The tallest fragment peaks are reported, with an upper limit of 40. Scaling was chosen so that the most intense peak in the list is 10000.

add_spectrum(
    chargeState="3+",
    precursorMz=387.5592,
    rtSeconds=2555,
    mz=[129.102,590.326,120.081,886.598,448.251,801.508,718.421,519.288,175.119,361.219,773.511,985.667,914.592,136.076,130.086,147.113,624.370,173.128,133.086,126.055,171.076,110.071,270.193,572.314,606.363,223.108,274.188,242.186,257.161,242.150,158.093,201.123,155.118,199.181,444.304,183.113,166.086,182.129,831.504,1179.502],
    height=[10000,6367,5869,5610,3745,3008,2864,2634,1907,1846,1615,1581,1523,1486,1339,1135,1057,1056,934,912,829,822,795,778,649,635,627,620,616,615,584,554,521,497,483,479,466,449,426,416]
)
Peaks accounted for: y1 175.119; y2 274.188; y3 361.219; y4 448.251; y5 519.288; y6 590.326; y7 718.421; y8 831.504; y1-17 158.093; y2-17 257.161; y6-18 572.314; b6-18 624.370
Call: ESLLKAASSVR (confidence 99%)
Elemental formula: C49H89N15O17; Matched intensity: 34%; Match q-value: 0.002; Taxon: Homo sapiens; Neutral mass: 1159.656 Da; Order taken from the database: E1-L3

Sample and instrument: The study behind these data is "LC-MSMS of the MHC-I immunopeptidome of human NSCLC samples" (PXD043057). The sample was sourced from Homo sapiens. Experimental condition: material: lung tumor tissue; clinical group: non-small cell lung carcinoma; extract: MHC class I immunoprecipitation (W6/32), eluted peptides. Protease treatment was omitted before the peptides were measured. MS/MS acquired on orbitrap.